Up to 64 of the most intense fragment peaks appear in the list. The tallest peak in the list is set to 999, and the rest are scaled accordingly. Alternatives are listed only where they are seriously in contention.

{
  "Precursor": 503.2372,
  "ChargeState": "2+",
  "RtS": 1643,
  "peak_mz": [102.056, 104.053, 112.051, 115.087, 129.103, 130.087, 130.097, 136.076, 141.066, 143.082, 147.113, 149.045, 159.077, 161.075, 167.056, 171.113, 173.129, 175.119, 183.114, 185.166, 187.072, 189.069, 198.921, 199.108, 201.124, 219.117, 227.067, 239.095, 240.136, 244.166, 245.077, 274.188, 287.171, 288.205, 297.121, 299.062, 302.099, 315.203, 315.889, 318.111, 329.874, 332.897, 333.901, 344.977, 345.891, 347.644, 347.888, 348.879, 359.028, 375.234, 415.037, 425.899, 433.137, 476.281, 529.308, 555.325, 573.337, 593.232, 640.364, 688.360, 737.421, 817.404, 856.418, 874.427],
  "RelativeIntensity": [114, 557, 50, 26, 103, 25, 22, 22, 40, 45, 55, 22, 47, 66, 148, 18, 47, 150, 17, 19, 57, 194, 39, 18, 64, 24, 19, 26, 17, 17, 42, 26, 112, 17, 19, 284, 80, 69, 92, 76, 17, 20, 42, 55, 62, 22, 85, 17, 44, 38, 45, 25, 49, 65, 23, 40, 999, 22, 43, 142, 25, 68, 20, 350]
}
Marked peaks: 175.119 y(1); 274.188 y(2); 375.234 y(3); 476.281 y(4); 573.337 y(5); 287.171 y(5)^2; 688.360 y(6); 817.404 y(7); 874.427 y(8); 189.069 b(2); 318.111 b(3); 433.137 b(4); 555.325 y(5)-H2O; 856.418 y(8)-H2O; 161.075 a(2); 159.077 int. GE-CO; 171.113 int. PT-CO; 173.129 int. TV-CO; 183.114 int. TV-H2O; 187.072 int. GE; 199.108 int. PT; 201.124 int. TV; 227.067 int. ED-H2O; 245.077 int. ED; 302.099 int. GED; 102.056 immonium E; 104.053 immonium M
Best hit: MGEDPTTVR, probability 0.99
Chemical formula: C40H68N12O16S
Error: +0.2 ppm
Matched intensity: 67%
Bond coverage: 8 of 8
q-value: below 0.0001
Protein's organism: Drosophila melanogaster
Order not shown by the fragments: none

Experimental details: The sample was prepared from Drosophila melanogaster. Peptides were generated by digestion with trypsin. Spectra from Q Exactive, fragmentation method HCD.